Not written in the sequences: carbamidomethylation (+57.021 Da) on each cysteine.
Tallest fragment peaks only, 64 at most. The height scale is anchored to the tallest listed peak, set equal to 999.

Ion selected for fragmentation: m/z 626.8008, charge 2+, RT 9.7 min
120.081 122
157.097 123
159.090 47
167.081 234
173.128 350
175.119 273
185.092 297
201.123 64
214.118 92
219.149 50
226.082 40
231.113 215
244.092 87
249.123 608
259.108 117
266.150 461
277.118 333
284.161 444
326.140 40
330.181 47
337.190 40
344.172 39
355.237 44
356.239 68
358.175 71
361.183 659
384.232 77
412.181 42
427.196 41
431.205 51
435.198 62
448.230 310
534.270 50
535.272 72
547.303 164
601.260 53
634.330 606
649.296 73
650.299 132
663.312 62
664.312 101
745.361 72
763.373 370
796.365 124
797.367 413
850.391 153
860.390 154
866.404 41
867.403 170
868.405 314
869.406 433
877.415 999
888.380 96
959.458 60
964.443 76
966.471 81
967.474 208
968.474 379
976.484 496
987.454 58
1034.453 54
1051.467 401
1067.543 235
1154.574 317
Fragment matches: 175.119 y1; 448.230 y3; 547.303 y4; 634.330 y5; 763.373 y6; 877.415 y7; 976.484 y8; 277.118 b2; 344.172 y2-NH3; 431.205 y3-NH3; 745.361 y6-H2O; 860.390 y7-NH3; 959.458 y8-NH3; 259.108 b2-H2O; 358.175 b3-H2O; 601.260 b5-H2O; 249.123 a2; 120.081 imm. F; 159.090 imm. W
Proposed peptide: EFVNESVSWR (prob. 99%)
Molecular formula: C56H81N15O18; Monoisotopic mass: 1251.5884 Da; Error: -1.1 ppm; Backbone bonds with an ion: 7 of 9; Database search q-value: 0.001

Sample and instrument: Recorded for this sample: material: cells. The digesting enzyme was trypsin. Instrument | Orbitrap Fusion Lumos.